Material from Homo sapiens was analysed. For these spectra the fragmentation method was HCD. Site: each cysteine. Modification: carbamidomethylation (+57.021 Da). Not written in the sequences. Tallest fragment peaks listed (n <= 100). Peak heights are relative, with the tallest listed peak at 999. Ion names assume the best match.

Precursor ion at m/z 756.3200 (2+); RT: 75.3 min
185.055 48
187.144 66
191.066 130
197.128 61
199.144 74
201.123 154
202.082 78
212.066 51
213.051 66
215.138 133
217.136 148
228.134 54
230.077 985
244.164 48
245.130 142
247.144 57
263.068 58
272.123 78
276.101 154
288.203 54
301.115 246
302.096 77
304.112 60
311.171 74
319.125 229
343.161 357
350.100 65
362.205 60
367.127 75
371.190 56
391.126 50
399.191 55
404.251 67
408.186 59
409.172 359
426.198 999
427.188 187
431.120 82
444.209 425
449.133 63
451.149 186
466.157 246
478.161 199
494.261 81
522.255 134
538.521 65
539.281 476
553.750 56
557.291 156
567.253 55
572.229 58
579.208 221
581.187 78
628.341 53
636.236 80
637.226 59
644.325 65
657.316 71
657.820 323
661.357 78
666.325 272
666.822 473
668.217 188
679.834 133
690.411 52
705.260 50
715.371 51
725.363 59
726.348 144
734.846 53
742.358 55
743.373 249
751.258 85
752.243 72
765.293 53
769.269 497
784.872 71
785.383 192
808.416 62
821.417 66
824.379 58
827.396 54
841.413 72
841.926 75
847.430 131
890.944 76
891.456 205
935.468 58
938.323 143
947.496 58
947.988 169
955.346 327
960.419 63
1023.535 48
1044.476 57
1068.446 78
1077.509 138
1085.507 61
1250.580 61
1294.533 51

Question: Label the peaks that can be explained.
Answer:
191.066: y2+
319.125: y3+
466.157: y4+
581.187: y5+
668.217: y6+
769.269: y7+
955.346: y8+
230.077: b2+
343.161: b3+
444.209: b4+
557.291: b5+
743.373: b6+
301.115: y3-H2O+
302.096: y3-NH3+
449.133: y4-NH3+
751.258: y7-H2O+
752.243: y7-NH3+
938.323: y8-NH3+
212.066: b2-H2O+
213.051: b2-NH3+
426.198: b4-H2O+
539.281: b5-H2O+
725.363: b6-H2O+
726.348: b6-NH3+
827.396: b7-NH3+
202.082: a2+
187.144: int. LT-CO
197.128: int. LT-H2O
215.138: int. LT
228.134: int. NL
263.068: int. DM(+15.99)
276.101: int. M(+15.99)Q
304.112: int. TSD
350.100: int. SDM(+15.99)
391.126: int. DM(+15.99)Q
451.149: int. TSDM(+15.99)
478.161: int. SDM(+15.99)Q

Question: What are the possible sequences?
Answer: {"DNLTLWTSDM(+15.99)QGD": "99%"}